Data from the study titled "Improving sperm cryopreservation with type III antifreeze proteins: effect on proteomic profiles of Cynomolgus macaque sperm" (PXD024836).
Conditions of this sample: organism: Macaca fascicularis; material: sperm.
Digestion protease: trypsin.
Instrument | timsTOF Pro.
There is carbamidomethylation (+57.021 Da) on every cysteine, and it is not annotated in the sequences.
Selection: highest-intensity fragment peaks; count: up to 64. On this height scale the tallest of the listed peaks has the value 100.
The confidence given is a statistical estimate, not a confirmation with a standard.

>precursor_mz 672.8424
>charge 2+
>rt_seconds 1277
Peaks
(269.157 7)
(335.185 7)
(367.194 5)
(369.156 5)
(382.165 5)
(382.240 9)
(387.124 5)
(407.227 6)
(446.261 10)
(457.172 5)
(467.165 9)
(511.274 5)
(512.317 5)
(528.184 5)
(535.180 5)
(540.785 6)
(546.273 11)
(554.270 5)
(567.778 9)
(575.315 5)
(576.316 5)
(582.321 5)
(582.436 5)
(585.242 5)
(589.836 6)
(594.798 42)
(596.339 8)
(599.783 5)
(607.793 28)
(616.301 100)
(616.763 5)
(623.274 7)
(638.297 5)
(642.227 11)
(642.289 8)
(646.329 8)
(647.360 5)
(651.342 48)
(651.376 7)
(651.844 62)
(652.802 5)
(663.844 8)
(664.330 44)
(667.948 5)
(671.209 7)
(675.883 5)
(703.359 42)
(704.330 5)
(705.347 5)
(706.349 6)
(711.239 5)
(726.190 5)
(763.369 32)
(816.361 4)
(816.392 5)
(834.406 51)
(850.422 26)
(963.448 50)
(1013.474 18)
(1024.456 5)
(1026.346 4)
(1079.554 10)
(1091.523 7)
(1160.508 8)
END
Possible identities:
- LPK[+43.0058]EAGMETAVR (0.70)
- [+43.0058]-LPKEAGMETAVR (0.15)
- another sequence or form (0.15)
Precursor neutral mass: 1343.670 Da
Fragment annotation for the leading candidate: 575.315 y5, 706.349 y6, 763.369 y7, 834.406 y8, 963.448 y9, 567.778 y10^2, 616.301 y11^2, 382.240 b3, 582.321 b5, 816.392 y8-H2O, 607.793 y11-NH3^2, 663.844 parent-H2O^2, 664.330 parent-NH3^2, 269.157 int. PK[+43.0058]